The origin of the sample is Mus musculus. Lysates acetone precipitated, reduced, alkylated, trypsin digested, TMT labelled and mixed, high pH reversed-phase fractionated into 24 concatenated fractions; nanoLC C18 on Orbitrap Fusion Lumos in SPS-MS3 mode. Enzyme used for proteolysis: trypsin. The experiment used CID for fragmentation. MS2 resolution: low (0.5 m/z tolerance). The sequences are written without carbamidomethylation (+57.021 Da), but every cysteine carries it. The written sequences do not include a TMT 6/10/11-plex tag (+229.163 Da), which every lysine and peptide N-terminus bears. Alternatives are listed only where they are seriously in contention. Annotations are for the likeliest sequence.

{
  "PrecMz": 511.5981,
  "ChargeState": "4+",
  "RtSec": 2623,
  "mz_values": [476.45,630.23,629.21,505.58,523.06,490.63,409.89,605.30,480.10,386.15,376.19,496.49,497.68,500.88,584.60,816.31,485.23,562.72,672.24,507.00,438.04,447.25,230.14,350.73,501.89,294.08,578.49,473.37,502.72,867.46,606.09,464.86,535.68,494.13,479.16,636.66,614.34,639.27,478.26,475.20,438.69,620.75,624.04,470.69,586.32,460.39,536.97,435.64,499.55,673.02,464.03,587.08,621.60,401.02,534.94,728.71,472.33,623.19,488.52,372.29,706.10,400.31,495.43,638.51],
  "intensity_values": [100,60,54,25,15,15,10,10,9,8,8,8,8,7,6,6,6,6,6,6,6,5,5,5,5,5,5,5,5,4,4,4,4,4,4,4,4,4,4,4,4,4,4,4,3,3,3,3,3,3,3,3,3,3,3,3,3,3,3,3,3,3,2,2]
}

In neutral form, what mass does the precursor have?
2042.363 Da [(m/z − 1.00728) × 4].

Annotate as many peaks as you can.
y1 (376.19), b7^3+ (480.10), b8^3+ (523.06), b5-H2O^2+ (605.30), b3^2+ or y6-H2O^3+ (386.15)

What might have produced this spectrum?
KLAVKPIETK
Estimated confidence: good